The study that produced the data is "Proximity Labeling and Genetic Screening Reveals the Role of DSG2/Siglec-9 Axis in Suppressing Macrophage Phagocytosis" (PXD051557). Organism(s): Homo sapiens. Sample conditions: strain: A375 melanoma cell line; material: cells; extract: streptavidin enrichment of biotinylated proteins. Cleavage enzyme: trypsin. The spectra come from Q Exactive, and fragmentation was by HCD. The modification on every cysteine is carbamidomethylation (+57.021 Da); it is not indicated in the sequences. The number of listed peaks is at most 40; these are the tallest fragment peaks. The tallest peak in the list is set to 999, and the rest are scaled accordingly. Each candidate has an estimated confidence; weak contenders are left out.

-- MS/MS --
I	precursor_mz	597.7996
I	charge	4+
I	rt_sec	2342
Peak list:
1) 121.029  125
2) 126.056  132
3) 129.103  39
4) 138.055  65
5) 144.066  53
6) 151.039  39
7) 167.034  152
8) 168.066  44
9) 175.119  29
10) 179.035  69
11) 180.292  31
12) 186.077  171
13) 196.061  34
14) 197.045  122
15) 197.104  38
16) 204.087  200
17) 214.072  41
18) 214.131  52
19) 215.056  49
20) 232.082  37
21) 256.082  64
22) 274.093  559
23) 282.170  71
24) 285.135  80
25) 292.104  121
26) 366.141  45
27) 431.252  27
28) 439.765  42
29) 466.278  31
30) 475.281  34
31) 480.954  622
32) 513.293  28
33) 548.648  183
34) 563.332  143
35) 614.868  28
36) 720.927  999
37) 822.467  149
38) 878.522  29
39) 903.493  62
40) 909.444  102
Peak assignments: no ion series assigned
Interpretation: none found